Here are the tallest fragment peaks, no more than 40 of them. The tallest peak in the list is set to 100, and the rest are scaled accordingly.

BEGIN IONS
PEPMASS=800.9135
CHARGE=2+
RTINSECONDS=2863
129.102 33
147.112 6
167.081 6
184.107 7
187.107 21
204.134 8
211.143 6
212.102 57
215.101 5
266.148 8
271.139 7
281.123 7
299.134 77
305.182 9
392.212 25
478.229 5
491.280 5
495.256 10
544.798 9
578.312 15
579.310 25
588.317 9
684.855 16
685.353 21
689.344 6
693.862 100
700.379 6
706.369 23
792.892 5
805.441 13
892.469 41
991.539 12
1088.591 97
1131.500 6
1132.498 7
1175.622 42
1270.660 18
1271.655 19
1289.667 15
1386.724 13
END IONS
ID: DVPNSPVSVQSVSTGK (0.99)
PTMs: none | Elemental formula: C67H113N19O26 | Mass error: +1.3 ppm | Bond coverage: 14 of 15 | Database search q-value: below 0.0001 | Order taken from the database: D1-V2
Fragment assignments:
mz,ion
693.862,y14²⁺
1088.591,y11
299.134,internal PNS
212.102,internal PN
1175.622,y12
892.469,y9
129.102,y1-H2O
392.212,y4
579.310,y12-H2O²⁺
706.369,y7
187.107,a2
685.353,y14-NH3²⁺
1271.655,y13-H2O
684.855,y14-H2O²⁺
1289.667,y13
578.312,y6
1386.724,y14
805.441,y8
991.539,y10
495.256,internal PNSPV
544.798,y11²⁺
305.182,y3
588.317,y12²⁺
204.134,y2
184.107,internal PN-CO
281.123,internal PNS-H2O
147.112,y1
689.344,y7-NH3
215.101,b2
491.280,y5

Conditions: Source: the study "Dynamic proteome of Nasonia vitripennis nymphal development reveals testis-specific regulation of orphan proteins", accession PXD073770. Sample source (organism): Nasonia vitripennis. Digest: trypsin. For these measurements the instrument was Q Exactive HF.